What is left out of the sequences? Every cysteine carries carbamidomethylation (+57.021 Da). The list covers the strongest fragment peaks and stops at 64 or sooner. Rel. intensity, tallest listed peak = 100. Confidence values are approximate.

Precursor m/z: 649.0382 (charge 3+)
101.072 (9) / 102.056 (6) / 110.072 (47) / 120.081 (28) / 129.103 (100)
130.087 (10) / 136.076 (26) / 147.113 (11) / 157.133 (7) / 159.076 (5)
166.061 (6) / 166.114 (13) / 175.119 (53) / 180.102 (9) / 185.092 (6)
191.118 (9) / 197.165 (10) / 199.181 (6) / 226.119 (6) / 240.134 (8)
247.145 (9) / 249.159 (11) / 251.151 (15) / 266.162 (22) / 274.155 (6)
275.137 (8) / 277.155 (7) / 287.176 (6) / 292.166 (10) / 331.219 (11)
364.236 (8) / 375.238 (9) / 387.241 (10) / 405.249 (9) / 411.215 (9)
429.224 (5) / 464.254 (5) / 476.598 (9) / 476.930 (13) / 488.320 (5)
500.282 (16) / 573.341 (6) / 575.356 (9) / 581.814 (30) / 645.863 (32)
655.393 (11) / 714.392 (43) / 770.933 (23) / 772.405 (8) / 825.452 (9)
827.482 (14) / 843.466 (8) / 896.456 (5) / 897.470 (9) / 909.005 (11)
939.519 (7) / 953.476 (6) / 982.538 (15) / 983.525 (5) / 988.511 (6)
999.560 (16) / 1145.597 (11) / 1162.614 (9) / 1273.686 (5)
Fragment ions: y1 = 175.119; y2 = 331.219; y2^2 = 166.114; y4 = 573.341; y4^2 = 287.176; y8 = 999.560; y8^2 = 500.282; y9 = 1162.614; y9^2 = 581.814; y10^2 = 645.863; y11^2 = 714.392; y12^2 = 770.933; y13^2 = 827.482; y14^2 = 909.005; b2 = 292.166; b3 = 405.249; b5 = 655.393; y8-NH3 = 982.538; y9-NH3 = 1145.597; y10-NH3 = 1273.686; b2-H2O = 274.155; b2-NH3 = 275.137; b3-H2O = 387.241; internal PS = 185.092; internal YI-CO = 249.159; internal IH = 251.151; internal HK = 266.162; internal YI = 277.155; internal IIH = 364.236; internal HKY = 429.224; imm E = 102.056; imm H = 110.072; imm Y = 136.076
Peptide call: KYIIHKYPSLELERR - firm, 99%
Mods: none
Formula: C90H145N25O23
Theoretical neutral mass: 1944.0945 Da
Precursor error: -0.9 ppm
Matched intensity: 59%
Bond coverage: 10 of 14
Protein match: Heterochromatin protein 1-binding protein 3 (HP1BP3, Q5SSJ5)
Organism: Homo sapiens
Residues the ladder does not order: P8-E11, L12-E13

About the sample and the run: The biological material was derived from Homo sapiens. Recorded for this sample: strain: HUVEC (primary human umbilical vein endothelial cells); material: endothelial cells; treatment: interleukin 1-beta; extract: nuclear protein fraction; method: label-free DDA, Q Exactive. Proteolysis: trypsin. Peptide fragmentation: HCD.